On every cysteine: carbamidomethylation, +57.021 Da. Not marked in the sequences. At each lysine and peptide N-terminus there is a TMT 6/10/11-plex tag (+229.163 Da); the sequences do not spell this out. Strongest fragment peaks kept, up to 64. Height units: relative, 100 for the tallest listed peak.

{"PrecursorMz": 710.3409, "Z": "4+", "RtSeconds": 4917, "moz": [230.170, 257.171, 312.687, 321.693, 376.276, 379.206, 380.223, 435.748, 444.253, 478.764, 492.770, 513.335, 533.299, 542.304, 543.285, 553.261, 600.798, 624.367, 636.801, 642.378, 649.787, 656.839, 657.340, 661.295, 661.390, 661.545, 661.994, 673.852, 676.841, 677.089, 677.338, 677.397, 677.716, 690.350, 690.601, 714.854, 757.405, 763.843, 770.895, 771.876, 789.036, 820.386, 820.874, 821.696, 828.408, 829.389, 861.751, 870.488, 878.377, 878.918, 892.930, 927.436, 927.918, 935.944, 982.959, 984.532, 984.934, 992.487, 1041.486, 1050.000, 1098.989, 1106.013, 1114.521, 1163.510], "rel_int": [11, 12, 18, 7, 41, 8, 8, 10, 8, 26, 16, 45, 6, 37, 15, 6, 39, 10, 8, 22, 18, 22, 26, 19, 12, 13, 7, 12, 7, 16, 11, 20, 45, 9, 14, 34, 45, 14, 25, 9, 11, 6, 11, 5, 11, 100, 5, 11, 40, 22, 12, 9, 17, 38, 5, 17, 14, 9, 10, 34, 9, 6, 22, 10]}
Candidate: MRLEQS[Phospho]EDLDNDVNLDEHK
Assignment confidence: near certain, 99%
Runners-up: -
Chemical formula: C109[13C]8H191N30[15N]2O45PS
Monoisotopic mass: 2837.3308 Da
Share of listed intensity explained: 78%
Backbone bonds with an ion: 13 of 18
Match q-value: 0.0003
Protein: Uncharacterized protein (PF3D7_1453200, Q8IKU5)
Neutral mass: 2837.334 Da
Identified fragments: {"y1": 376.276, "y2": 513.335, "y2^2+": 257.171, "y3": 642.378, "y3^2+": 321.693, "y4": 757.405, "y4^2+": 379.206, "y5": 870.488, "y5^2+": 435.748, "y6": 984.532, "y6^2+": 492.770, "y7^2+": 542.304, "y9^2+": 656.839, "y11^2+": 770.895, "y12^2+": 828.408, "y13^2+": 892.930, "b4^2+": 380.223, "b5^2+": 444.253, "b8^2+": 649.787, "b10^2+": 763.843, "b12^2+": 878.377, "b13^2+": 927.918, "b14^2+": 984.934, "b16^2+": 1098.989, "b17^2+": 1163.510, "b18^3+": 821.696, "y3-H2O": 624.367, "y3-H2O^2+": 312.687, "y7-H2O^2+": 533.299, "y14-H3PO4^2+": 927.436, "b6-H3PO4^2+": 478.764, "b7-H3PO4^2+": 543.285, "b8-H3PO4^2+": 600.798, "b9-H3PO4^2+": 657.340, "b10-H3PO4^2+": 714.854, "b11-H3PO4^2+": 771.876, "b12-H3PO4^2+": 829.389, "b13-H3PO4^2+": 878.918, "b14-H3PO4^2+": 935.944, "b15-H3PO4^2+": 992.487, "b16-H3PO4^2+": 1050.000, "b17-H3PO4^2+": 1114.521, "cleaved tag": 230.170}

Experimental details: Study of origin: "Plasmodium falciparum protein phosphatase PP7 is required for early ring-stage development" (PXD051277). The sample is from Plasmodium falciparum 3D7. Experimental condition: strain: 3D7 DiCre PP7-HA:loxP; material: schizonts (saponin-lysed parasite pellet); medium: RPMI 1640 with Albumax II in human erythrocytes; extract: SMOAC phosphopeptide enrichment, basic reversed-phase fractionation; tmt channels: vehicle (DMSO) vs rapamycin-induced PP7 disruption, 5 each; fraction: fraction 4. Proteins were proteolysed with trypsin. Instrument: Orbitrap Eclipse (fragmentation by CID).